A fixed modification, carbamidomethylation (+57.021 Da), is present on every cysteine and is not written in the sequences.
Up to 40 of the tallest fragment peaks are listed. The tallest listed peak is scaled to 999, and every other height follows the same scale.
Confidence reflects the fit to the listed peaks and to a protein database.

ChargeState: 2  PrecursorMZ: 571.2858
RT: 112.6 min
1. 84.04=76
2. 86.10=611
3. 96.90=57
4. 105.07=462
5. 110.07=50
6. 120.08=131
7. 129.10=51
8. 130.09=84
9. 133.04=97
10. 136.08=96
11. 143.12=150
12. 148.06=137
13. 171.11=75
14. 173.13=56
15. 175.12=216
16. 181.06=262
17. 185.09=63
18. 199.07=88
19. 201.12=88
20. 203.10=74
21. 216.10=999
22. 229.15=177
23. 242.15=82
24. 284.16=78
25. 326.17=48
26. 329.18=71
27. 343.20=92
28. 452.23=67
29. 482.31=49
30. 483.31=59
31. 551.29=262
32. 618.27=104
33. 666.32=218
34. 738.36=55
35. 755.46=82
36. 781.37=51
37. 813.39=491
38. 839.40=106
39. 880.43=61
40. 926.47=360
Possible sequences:
1. SQIFDVNYR [secure]
Chemical formula: C51H76N14O16 | Mass error: +0.6 ppm | Explained intensity: 59% | Bonds covered: 6 of 8 | Precursor neutral mass: 1140.557 Da | Order not shown by the fragments: S1-Q2, N7-Y8
Assignments:
- 84.04: imm Q-17
- 86.10: imm L/I
- 120.08: imm F
- 136.08: imm Y
- 175.12: y1
- 199.07: b2-17
- 216.10: b2
- 242.15: internal QI
- 329.18: b3
- 452.23: y3
- 551.29: y4
- 666.32: y5
- 813.39: y6
- 926.47: y7

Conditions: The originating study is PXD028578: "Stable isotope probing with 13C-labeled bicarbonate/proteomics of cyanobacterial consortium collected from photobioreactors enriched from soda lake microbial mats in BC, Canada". Biological source: Phormidium sp. OSCR. Proteins were digested with trypsin. The fragmentation method was HCD, and the measurements were made on Q Exactive.